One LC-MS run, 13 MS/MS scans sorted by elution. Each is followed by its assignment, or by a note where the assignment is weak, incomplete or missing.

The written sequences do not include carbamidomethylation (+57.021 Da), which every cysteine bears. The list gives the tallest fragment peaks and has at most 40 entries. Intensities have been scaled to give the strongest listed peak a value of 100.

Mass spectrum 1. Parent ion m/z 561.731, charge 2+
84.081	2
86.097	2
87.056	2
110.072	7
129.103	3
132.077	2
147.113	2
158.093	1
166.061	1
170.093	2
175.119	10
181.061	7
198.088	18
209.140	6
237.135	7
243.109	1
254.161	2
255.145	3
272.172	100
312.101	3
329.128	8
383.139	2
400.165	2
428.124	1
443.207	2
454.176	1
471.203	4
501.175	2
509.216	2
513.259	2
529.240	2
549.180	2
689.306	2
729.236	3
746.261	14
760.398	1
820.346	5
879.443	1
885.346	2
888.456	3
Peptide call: unknown

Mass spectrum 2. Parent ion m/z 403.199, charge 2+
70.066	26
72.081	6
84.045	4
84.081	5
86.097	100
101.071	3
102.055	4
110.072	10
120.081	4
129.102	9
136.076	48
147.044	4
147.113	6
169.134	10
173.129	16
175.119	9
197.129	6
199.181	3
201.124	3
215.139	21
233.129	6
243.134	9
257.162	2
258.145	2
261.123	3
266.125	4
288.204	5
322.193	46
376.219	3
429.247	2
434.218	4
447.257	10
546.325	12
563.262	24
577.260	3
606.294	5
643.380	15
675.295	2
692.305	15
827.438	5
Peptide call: unassigned

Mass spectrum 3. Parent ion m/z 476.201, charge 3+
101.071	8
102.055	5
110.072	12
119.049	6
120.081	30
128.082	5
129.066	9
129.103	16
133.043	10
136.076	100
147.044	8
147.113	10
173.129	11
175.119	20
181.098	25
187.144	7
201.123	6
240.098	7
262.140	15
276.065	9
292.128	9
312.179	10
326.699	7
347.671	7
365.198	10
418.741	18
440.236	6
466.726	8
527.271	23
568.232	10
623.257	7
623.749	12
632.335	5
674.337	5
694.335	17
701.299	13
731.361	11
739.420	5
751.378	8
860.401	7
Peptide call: YQCDEGFSQHR, 0.99
Peak annotations: y1 at 175.12, y2 at 312.18, y3 at 440.24, y4 at 527.27, y5 at 674.34, y6 at 731.36, y7 at 860.40, y9²⁺ at 568.23, b2 at 292.13, y10-H2O²⁺ at 623.26, y10-NH3²⁺ at 623.75, int. CD at 276.07, imm Q at 101.07, imm E at 102.06, imm H at 110.07, imm F at 120.08, imm C(cam) at 133.04, imm Y at 136.08

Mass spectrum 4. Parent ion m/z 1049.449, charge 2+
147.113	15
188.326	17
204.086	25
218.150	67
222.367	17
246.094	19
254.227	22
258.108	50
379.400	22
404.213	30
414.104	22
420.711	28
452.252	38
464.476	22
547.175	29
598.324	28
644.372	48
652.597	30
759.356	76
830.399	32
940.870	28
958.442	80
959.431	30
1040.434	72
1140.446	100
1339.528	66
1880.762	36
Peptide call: unidentified

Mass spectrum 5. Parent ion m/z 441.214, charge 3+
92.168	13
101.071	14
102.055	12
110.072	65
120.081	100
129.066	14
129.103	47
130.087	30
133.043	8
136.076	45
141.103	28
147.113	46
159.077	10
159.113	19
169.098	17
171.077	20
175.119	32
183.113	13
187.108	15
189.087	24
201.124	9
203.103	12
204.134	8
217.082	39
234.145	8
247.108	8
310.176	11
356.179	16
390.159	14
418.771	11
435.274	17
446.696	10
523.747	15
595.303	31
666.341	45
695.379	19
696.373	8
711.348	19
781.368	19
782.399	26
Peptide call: FGAPHVSDNYSK, 0.25; ADLLCPGPEHGR, 0.15
More than one peptide fits the precursor and some of the fragments.
Peak annotations for the leading candidate: y1 at 147.11, y2 at 234.15, y9²⁺ at 523.75, y1-H2O at 129.10, y1-NH3 at 130.09, imm H at 110.07, imm F at 120.08, imm Y at 136.08

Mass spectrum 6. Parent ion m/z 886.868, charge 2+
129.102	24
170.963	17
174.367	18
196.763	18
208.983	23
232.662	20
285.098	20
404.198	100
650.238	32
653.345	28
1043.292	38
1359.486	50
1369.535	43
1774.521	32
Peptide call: KGEVSCCWTCTPCK, 0.60
Peak annotations: y3 at 404.20, y10 at 1359.49, b11 at 1369.54, y1-H2O at 129.10

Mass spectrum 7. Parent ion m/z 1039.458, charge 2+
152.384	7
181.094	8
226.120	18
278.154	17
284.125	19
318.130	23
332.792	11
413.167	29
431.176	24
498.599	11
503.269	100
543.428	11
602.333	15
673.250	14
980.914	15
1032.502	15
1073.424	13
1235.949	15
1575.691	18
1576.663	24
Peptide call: none found

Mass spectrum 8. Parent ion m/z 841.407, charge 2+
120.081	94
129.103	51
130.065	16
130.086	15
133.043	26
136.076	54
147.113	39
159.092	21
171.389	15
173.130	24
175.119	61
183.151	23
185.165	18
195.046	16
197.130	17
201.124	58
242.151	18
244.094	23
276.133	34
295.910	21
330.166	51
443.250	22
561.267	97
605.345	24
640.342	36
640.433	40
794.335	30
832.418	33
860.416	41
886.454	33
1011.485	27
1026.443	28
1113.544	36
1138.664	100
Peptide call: not identified

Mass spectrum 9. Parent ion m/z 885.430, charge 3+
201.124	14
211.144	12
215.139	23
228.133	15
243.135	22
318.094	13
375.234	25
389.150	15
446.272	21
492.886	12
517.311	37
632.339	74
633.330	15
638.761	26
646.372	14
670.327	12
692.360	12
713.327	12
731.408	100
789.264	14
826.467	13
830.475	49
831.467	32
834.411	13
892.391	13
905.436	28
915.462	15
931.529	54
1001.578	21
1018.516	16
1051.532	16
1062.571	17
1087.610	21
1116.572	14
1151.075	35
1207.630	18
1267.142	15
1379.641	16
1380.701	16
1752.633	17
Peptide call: YGISNLDAAIEGASDDMTVVDAASLR, 0.90
Peak annotations: y3 at 375.23, y4 at 446.27, y5 at 517.31, y6 at 632.34, y7 at 731.41, y8 at 830.48, y9 at 931.53, y10 at 1062.57, y13 at 1379.64, b8 at 834.41, b9 at 905.44, b10 at 1018.52, int. IS at 201.12, int. IE-CO at 215.14, int. NL at 228.13, int. IE at 243.14, int. SDD at 318.09

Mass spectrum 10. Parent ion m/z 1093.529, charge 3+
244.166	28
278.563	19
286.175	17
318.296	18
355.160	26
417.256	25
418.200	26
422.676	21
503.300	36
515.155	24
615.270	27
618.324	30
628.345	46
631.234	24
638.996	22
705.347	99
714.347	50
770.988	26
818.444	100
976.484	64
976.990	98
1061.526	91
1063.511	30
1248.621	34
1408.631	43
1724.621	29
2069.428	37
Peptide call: none found

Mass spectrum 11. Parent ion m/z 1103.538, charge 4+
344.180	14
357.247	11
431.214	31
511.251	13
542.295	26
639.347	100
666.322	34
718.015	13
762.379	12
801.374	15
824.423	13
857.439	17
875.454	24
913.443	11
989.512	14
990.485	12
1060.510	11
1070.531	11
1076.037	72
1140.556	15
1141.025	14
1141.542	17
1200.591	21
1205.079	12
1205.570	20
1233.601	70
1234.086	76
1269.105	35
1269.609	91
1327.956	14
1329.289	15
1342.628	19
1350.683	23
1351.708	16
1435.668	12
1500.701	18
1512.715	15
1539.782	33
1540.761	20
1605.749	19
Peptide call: not identified

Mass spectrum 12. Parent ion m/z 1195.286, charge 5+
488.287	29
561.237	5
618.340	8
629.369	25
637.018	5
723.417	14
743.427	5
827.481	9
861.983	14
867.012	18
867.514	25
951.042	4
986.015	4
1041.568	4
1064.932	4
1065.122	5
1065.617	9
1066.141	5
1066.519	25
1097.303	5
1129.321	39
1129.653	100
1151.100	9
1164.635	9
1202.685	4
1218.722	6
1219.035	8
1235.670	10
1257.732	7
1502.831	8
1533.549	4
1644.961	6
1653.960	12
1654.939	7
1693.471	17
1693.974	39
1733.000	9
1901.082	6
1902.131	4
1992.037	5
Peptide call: none found

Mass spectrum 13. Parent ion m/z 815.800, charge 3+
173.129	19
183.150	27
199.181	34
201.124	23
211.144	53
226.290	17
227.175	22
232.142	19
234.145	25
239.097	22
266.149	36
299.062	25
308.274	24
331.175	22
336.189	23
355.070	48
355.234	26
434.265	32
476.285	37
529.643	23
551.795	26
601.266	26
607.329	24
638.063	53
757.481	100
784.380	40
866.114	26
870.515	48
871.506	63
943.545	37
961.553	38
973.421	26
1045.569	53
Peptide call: unidentified

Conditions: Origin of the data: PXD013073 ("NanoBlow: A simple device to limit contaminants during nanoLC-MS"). Taxonomy: Mus musculus. Sample details: material: brain tryptic digest; dose: 100 ng peptide injected. Protein cleavage by trypsin. The measurements used Q Exactive as the mass spectrometer and HCD for fragmentation.